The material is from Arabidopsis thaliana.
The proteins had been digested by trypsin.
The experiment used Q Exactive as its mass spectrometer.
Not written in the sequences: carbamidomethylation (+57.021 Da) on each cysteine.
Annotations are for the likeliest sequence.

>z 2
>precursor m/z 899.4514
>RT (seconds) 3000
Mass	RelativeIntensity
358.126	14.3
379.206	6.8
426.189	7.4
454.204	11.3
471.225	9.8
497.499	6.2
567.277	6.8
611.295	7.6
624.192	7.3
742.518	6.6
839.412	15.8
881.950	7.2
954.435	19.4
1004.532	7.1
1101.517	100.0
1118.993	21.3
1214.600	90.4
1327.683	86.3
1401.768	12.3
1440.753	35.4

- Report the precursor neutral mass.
  Computed: 1796.888 Da. Method: (m/z − 1.00728) × 2.

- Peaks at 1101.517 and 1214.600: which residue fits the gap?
  Gap: 113.083 | Match: leucine or isoleucine (L/I) | Residue mass: 113.084

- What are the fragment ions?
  {"1101.517": "y9", "1214.600": "y10", "1327.683": "y11", "1440.753": "y12", "954.435": "y8", "839.412": "y7", "471.225": "b5", "611.295": "y5", "567.277": "b6-NH3", "379.206": "y3"}

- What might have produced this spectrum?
  DNGALLIFDEVMTGFR (very strong)

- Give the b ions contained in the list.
  b5.